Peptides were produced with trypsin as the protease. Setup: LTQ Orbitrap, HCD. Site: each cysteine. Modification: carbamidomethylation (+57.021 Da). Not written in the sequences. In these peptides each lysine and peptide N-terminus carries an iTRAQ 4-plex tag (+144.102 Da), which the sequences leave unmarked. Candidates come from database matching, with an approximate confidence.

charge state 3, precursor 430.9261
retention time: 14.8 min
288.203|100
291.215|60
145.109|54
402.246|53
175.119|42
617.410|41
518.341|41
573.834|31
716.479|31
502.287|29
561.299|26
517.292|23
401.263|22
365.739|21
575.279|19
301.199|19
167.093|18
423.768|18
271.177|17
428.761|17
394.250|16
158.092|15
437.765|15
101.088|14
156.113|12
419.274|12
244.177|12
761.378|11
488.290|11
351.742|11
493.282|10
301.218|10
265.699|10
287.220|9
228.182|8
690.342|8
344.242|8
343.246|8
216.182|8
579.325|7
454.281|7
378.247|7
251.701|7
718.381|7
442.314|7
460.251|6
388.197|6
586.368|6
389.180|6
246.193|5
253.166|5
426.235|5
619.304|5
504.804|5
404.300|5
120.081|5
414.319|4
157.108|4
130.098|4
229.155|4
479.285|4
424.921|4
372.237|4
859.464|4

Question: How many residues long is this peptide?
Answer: It has 9 residues.

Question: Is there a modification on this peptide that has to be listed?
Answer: Nope.

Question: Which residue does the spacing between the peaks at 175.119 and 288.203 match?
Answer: Difference 113.084, in line with leucine or isoleucine (L/I) (residue mass 113.084).

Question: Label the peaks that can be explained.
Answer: 175.119 = y(1) +R, 288.203 = y(2) +I, 561.299 = y(5) +GSE, 690.342 = y(6) +E, 761.378 = y(7) +A, 517.292 = y(8)^2+ +K, 265.699 = b(2)^2+ +LK, 301.218 = b(3)^2+ +A, 365.739 = b(4)^2+ +E, 394.250 = b(5)^2+ +G, 437.765 = b(6)^2+ +S, 502.287 = b(7)^2+ +E, 157.108 = y(1)-18, 158.092 = y(1)-17, 271.177 = y(2)-17, 428.761 = b(6)-18^2+, 493.282 = b(7)-18^2+, 424.921 = precursor-18^3+, 145.109 = tag ion

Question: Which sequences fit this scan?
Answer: LKAEGSEIR
Posterior probability: 99%

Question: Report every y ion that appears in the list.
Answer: y1, y2, y5, y6, y7 and y8.